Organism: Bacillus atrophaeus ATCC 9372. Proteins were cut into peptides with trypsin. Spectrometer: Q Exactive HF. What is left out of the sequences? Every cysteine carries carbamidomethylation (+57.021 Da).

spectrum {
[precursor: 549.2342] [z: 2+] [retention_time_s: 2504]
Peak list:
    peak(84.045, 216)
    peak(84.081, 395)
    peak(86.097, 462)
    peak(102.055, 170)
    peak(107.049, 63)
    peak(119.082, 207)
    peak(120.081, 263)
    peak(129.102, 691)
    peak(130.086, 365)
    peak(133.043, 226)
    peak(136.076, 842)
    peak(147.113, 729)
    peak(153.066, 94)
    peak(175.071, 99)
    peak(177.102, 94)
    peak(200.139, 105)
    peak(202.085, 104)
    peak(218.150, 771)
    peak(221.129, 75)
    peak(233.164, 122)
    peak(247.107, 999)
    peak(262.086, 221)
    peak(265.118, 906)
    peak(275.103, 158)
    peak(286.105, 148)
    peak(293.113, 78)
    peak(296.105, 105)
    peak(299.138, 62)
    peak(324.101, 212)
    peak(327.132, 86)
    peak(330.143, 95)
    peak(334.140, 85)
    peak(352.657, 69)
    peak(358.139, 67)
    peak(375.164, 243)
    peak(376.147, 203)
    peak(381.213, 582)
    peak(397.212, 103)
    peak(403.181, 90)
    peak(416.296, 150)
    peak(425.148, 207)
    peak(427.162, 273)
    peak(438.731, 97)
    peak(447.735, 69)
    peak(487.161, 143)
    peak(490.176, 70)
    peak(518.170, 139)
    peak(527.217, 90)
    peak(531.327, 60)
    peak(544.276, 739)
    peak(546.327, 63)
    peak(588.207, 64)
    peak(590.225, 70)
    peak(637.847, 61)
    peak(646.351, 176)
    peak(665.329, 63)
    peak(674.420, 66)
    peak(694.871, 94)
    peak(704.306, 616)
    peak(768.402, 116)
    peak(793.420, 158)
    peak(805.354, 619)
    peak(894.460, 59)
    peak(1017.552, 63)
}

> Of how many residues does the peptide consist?
8 residues.

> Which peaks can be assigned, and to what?
y1 +K at 147.113, y2 +A at 218.150, y3 +Y at 381.213, y4 +Y at 544.276, y5 +C at 704.306, y5 2+ at 352.657, y6 +T at 805.354, y6 2+ at 403.181, b2 +EY at 293.113, y1-H2O at 129.102, y1-NH3 at 130.086, y2-H2O at 200.139, b2-H2O at 275.103, b3-H2O at 376.147, a1 at 102.055, a2 at 265.118, internal TC at 262.086, internal CY-CO at 296.105, internal YY-CO at 299.138, internal CY at 324.101, internal YY at 327.132, internal YTC at 425.148, internal CYY at 487.161, internal YTCY at 588.207, imm E-H2O at 84.045, imm K-NH3 at 84.081, imm C(cam) at 133.043, imm Y at 136.076

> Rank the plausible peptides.
1. EYTCYYAK [99%]

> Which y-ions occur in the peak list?
y1, y2, y3, y4, y5 and y6.

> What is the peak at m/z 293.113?
Assignment for m/z 293.113: b2, i.e. the first 2 residues (EY), charge 1+.